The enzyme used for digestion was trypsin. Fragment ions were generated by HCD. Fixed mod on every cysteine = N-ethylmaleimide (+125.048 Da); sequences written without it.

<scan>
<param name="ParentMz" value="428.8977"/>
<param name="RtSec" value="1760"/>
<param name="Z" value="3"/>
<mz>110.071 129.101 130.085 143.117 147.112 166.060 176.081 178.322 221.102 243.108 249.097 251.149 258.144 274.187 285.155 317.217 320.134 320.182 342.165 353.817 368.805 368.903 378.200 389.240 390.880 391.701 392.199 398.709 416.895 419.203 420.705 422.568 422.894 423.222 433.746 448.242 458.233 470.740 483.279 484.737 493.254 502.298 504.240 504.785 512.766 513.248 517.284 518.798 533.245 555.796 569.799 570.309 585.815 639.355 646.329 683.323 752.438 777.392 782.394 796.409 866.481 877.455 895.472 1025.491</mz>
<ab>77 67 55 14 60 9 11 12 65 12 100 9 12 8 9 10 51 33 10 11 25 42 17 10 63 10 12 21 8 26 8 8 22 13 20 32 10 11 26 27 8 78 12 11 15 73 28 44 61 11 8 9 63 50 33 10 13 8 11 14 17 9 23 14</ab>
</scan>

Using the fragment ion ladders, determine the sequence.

The precursor's neutral mass is 1283.671 Da, given m/z 428.8977 and charge 3+.

y ions in order from the C-terminus, measured from water plus a proton (19.018):
y1 147.112: +128.094 = K
y3 317.217: +170.105 = a gap consistent with A + V, or G + L/I
y5 502.298: +185.081 = a gap consistent with A + N, or G + Q
y6 639.355: +137.057 = H
y7 752.438: +113.083 = L/I
y8 866.481: +114.043 = N
Difference between MH+ and the last y ion: 418.20 = unidentified residues

Start at 1.007 (a proton) and follow the b series from the N-terminus:
b2 249.097: +248.090 = a gap consistent with M(+15.99) + T
b3 320.134: +71.037 = A
b4 419.203: +99.069 = V
b5 533.245: +114.042 = N
b6 646.329: +113.084 = L/I
b 1025.491: +379.162 = unidentified residues
The last b ion falls 241.18 short of MH+ minus water, which corresponds to a gap consistent with K + L/I

Given the precursor mass, the b ion at 1025.491 and the y ion at 317.217 break bonds that are 57.02 apart: G
Given the precursor mass, the b ion at 1025.491 and the y ion at 147.112 break bonds that are 113.08 apart: L/I

From these steps alone: [gap 248.090]AVNLH[gap 185.081]GLK. Leu and Ile weigh the same, so both are written L.

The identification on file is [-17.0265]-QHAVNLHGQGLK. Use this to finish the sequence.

[-17.0265]-QH weighs 248.091, for the gap of 248.090.
GQ weighs 185.080, for the gap of 185.081.
The peptide's calculated mass is 1283.673 Da.

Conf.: secure, 99%
Ion assignments: 110.07 is immonium H; 129.10 is y1-H2O; 130.09 is y1-NH3; 147.11 is y1; 221.10 is a2; 243.11 is internal GQG; 249.10 is b2; 251.15 is internal LH; 285.16 is internal AVN; 317.22 is y3; 320.13 is b3; 320.18 is y6++; 392.20 is b7++; 419.20 is b4; 420.71 is b8++; 422.89 is prec-H2O+++; 423.22 is prec-NH3+++; 433.75 is y8++; 483.28 is y9++; 484.74 is b9++; 502.30 is y5; 504.24 is b10-H2O++; 513.25 is b10++; 518.80 is y10++; 533.25 is b5; 639.36 is y6; 646.33 is b6; 752.44 is y7; 866.48 is y8; 1025.49 is b10